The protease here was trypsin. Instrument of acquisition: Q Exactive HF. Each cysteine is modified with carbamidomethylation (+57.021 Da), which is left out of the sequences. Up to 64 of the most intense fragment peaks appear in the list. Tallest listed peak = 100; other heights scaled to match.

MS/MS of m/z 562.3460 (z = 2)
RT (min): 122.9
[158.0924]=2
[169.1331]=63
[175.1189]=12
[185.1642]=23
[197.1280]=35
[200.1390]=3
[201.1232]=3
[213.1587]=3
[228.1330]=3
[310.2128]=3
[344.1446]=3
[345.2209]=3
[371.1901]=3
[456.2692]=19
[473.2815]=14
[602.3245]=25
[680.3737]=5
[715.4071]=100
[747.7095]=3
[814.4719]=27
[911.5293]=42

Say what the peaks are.
y1 at 175.1189, y3 at 345.2209, y4 at 473.2815, y5 at 602.3245, y6 at 715.4071, y7 at 814.4719, y8 at 911.5293, y8^2 at 456.2692, b2 at 213.1587, b3 at 310.2128, y1-17 at 158.0924, a2 at 185.1642, internal VP-28 at 169.1331, internal VP at 197.1280, internal QV-28 at 200.1390, internal QV at 228.1330, internal LEQ at 371.1901

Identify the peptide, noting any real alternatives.
LVPVLEQVAR [almost certain]

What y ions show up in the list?
y1, y3, y4, y5, y6, y7 and y8.

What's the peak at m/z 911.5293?
m/z 911.5293 is identified as y8, representing the last 8 residues (PVLEQVAR), charge 1+.